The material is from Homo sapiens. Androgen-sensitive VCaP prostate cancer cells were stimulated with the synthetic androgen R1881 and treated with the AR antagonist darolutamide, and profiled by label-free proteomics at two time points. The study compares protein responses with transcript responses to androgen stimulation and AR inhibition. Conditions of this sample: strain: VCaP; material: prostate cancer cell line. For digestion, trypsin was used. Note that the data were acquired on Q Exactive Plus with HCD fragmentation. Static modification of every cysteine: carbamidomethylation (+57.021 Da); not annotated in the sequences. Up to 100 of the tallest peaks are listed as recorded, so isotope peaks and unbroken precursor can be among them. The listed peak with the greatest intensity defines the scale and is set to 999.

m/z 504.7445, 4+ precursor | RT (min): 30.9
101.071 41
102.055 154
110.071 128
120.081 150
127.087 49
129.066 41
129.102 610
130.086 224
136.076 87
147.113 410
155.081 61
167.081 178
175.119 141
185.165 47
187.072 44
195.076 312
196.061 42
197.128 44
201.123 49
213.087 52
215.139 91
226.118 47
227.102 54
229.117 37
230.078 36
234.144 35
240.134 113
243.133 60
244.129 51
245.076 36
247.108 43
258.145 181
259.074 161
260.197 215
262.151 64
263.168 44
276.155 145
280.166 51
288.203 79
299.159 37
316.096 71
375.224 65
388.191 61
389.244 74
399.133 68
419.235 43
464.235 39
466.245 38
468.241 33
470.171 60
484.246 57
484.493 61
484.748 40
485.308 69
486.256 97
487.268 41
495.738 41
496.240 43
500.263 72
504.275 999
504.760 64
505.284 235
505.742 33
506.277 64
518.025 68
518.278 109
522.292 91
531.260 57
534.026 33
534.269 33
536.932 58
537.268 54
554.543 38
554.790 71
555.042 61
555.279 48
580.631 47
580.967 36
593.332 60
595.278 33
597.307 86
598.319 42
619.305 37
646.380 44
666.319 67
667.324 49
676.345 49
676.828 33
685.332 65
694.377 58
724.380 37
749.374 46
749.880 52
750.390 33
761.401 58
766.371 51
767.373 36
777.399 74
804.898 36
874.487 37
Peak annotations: 129.102 y1-H2O+, 147.113 y1+, 130.086 y1-NH3+, 258.145 y2-H2O+, 259.074 b2-H2O+, 102.055 a1+, 276.155 y2+, 110.071 Imm-H, 518.278 y4+, 486.256 int. IEKD, 389.244 y3+, 500.263 y4-H2O+, 554.790 y9-H2O++, 685.332 y11++, 761.401 y6+, 749.880 y12++ M+1, 213.087 b2-CH4SO+, 555.279 y9-NH3++, 580.631 y14+++, 749.374 y12++, 646.380 y5+, 101.071 Imm-Q, 619.305 y10-NH3++, 874.487 y7+, 580.967 y14+++ M+1, 804.898 y13-H2O++, 676.828 y11-NH3++
Best candidate: EM(+15.99)IEKDQDHLDKEIEK (very high)
Modified residues: oxidation on M2; Elemental formula: C84H138N22O33S; Monoisotopic mass: 2014.9517 Da; Error: -1.4 ppm; Explained intensity: 35%; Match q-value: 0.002; Species: Homo sapiens